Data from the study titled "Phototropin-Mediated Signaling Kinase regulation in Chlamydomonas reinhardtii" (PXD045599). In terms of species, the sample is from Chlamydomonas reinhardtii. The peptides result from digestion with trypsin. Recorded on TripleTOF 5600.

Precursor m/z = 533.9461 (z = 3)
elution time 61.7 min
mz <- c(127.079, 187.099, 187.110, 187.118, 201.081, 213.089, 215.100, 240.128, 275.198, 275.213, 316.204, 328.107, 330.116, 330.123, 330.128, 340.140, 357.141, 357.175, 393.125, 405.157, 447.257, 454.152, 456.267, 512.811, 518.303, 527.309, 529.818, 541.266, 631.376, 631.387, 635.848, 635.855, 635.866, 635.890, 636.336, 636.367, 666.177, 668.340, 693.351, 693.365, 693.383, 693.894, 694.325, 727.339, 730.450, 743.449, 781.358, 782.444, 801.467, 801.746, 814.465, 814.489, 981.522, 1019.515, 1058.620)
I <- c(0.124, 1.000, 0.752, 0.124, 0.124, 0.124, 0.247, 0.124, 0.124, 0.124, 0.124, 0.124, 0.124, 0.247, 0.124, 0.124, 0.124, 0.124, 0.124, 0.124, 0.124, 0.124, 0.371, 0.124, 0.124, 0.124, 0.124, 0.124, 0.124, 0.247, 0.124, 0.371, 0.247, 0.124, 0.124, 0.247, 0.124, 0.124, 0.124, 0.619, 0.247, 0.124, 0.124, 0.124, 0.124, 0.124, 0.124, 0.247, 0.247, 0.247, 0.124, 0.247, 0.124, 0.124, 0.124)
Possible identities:
1. DVDPDGSIAVLAGDKK: 0.99
Formula: C68H114N18O26
Precursor error: +0.8 ppm
Bonds covered: 9 of 15
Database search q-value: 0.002
Protein's organism: Chlamydomonas reinhardtii
Measured neutral mass: 1598.816 Da
Cleavage: one end was not made by the enzyme
Order taken from the database: D1-V2, P4-D5, G6-I8, G13-D14
Fragment assignments: y_2 275.213, y_4 447.257, y_5 518.303, y_6 631.376, y_7 730.450, y_8 801.467, y_11 1058.620, y_11 2+ 529.818, y_13 2+ 635.855, y_14 2+ 693.365, b_2 215.100, b_3 330.128, a_2 187.110, internal PDGS 357.141, internal LAGD 357.175